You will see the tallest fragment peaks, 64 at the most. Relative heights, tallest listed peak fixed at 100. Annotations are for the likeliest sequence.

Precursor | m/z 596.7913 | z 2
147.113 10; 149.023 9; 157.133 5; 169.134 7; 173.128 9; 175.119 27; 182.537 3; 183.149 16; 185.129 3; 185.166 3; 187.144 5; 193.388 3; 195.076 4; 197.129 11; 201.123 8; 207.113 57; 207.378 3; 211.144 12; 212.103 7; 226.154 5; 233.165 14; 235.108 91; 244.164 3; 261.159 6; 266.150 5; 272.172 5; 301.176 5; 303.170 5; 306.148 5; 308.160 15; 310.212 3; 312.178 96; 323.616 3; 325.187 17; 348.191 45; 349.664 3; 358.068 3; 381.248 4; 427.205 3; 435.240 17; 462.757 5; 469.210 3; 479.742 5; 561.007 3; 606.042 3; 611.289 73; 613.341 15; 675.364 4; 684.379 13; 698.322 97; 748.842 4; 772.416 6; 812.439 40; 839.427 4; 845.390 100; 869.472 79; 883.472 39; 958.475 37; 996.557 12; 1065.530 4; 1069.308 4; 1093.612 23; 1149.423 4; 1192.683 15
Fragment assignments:
y1 175.119
y2 312.178
y3 427.205
y5 611.289
y5^2 306.148
y6 698.322
y6^2 349.664
y7 845.390
y8 958.475
y8^2 479.742
b2 235.108
b3 348.191
a2 207.113
int(AL-28) 157.133
int(AL) 185.129
int(LF-28) 233.165
int(LF) 261.159
Sequence: YALFSPSDHR (very high)
Formula: C54H77N15O16 | Precursor mass error: +0.6 ppm | Cleavages seen: 7 of 9 | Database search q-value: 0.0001 | Organism: Mus musculus | Precursor neutral mass: 1191.568 Da

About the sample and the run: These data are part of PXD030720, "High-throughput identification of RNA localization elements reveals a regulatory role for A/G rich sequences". Derived from Mus musculus. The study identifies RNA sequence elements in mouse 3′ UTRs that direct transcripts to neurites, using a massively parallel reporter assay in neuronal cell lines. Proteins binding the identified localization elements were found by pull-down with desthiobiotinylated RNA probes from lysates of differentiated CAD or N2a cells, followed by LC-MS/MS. Digestion was done with trypsin. Run on Q Exactive HF. These are deconvoluted peaks, so an ion of higher charge, the precursor included, can appear at its 1+ m/z.